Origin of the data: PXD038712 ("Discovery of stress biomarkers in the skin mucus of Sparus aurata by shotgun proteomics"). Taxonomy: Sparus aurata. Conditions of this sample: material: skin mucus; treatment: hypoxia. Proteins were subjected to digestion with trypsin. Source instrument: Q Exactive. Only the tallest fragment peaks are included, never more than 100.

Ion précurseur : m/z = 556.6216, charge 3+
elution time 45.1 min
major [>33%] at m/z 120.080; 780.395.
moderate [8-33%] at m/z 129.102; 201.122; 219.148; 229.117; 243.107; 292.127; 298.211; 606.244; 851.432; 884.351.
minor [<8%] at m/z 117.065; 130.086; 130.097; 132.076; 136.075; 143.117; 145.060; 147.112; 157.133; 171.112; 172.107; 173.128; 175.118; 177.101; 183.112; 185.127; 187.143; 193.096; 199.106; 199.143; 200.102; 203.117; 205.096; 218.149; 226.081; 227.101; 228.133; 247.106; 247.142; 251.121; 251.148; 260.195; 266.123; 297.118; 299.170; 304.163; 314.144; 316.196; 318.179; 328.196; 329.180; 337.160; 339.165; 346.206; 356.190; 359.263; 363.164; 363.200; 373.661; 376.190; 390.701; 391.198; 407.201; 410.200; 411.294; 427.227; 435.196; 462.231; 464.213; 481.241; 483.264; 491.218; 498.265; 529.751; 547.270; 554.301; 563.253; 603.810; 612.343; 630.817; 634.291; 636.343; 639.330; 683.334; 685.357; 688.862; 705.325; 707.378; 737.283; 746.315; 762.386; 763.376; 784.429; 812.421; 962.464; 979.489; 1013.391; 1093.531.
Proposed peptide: SGFVALNQAPEAHQAK (very strong, 99%)
Mods: none
Calculated monoisotopic mass: 1666.8427 Da
Precursor error: +0.2 ppm
Explained intensity: 70%
Backbone bonds with an ion: 13 of 15
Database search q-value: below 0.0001
Precursor neutral mass: 1666.843 Da
Residues the ladder does not order: S1-G2, P10-E11
Assignments:
120.08: F immonium
780.40: y7
292.13: b3
851.43: y8
201.12: y2-NH3
243.11: int NQ
219.15: int FV-CO
129.10: y1-H2O
147.11: y1
390.70: y7++
554.30: y5
634.29: int PEAHQA
157.13: int AL-CO
171.11: int VA
563.25: int PEAHQ
483.26: y4
314.14: int NQA
145.06: b2
185.13: int AL
391.20: b4
427.23: int ALNQ
299.17: int ALN
962.46: y9-NH3
1093.53: y10
228.13: int LN
356.19: int LNQ
547.27: y10++
247.14: int FV
130.09: y1-NH3
117.07: a2
435.20: int PEAH
481.24: y9-H2O++
639.33: y12++
462.23: b5
603.81: y11++
346.21: y3
979.49: y9
328.20: y3-H2O
363.20: a4
143.12: int VA-CO
329.18: y3-NH3
218.15: y2
177.10: int GF-CO
266.12: int HQ
762.39: y7-H2O
199.11: int PE-CO
227.10: int PE
205.10: int GF
304.16: int GFV
763.38: y7-NH3
318.18: int FVA
200.10: int QA
172.11: int QA-CO
337.16: int AHQ
688.86: y13++
630.82: y12-NH3++